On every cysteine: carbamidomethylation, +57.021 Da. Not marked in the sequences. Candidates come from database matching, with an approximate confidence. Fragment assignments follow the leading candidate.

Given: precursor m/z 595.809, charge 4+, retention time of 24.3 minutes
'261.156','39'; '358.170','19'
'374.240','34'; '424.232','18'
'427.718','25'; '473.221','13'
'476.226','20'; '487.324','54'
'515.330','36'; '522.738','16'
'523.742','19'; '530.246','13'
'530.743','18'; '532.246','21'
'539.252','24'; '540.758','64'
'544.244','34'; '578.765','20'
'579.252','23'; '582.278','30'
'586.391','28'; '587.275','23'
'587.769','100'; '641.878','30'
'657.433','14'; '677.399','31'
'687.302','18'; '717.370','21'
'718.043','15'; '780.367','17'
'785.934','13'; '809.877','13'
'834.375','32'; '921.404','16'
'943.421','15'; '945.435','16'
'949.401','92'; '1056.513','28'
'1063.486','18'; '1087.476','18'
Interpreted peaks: y2 +NK = 261.156 | y3 +I = 374.240 | y4 +L = 487.324 | y5 +V = 586.391 | y6 +A = 657.433 | y20^3 = 718.043 | b4-H2O = 424.232 | b8-H2O = 780.367 | b9-H2O = 943.421 | b10-H2O = 1056.513 | b15-H2O^2 = 809.877
Possible identities:
* EVGRPDGSYIKFDGN[Deamidated]SAVLINK | 70%
Observed mass: 2379.207 Da

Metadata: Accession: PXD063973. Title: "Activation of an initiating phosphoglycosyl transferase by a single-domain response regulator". The sample analysed here came from Myxococcus xanthus DK 1622. The sample: strain: DK1622 background; material: cells. Protein cleavage by trypsin. These are HCD spectra acquired on Orbitrap Exploris 480.